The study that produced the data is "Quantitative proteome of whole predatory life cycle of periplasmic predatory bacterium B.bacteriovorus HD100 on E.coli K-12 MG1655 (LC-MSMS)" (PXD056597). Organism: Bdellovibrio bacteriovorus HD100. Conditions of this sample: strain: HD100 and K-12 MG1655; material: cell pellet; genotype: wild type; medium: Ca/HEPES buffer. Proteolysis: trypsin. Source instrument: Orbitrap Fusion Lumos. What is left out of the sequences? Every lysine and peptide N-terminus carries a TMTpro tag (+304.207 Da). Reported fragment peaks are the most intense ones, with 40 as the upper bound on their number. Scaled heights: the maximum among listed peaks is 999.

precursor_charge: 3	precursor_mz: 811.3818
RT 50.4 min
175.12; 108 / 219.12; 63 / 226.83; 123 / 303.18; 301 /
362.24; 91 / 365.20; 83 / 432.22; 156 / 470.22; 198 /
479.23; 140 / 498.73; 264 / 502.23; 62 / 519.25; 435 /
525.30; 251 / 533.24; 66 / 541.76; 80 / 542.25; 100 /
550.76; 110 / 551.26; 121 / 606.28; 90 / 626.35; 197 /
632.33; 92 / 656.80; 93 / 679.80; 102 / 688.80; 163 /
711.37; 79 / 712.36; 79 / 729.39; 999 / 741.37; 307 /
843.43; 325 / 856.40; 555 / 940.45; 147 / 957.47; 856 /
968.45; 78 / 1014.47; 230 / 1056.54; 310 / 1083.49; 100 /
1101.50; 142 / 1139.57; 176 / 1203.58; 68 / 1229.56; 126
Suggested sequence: GYTDDTGSQM(ox)VNNPLSEQR (confidence 0.99)
Mods: oxidation on M10 | Elemental formula: C93[13C]7H159N27[15N]2O39S | Calculated mass: 2431.1246 Da | Matched intensity: 78% | Bond coverage: 17 of 18 | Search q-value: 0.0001 | Stretches of unproven order: T6-G7
Fragment matches:
- 175.12: y1
- 303.18: y2
- 362.24: b1
- 365.20: y6++
- 432.22: y3
- 502.23: y4-NH3
- 519.25: y4
- 525.30: b2
- 626.35: b3
- 632.33: y5
- 711.37: y6-H2O
- 712.36: y6-NH3
- 729.39: y6
- 741.37: b4
- 843.43: y7
- 856.40: b5
- 940.45: y8-NH3
- 957.47: y8
- 1014.47: b7
- 1056.54: y9
- 1083.49: b8-H2O
- 1101.50: b8
- 1139.57: y10-CH4SO
- 1203.58: y10
- 1229.56: b9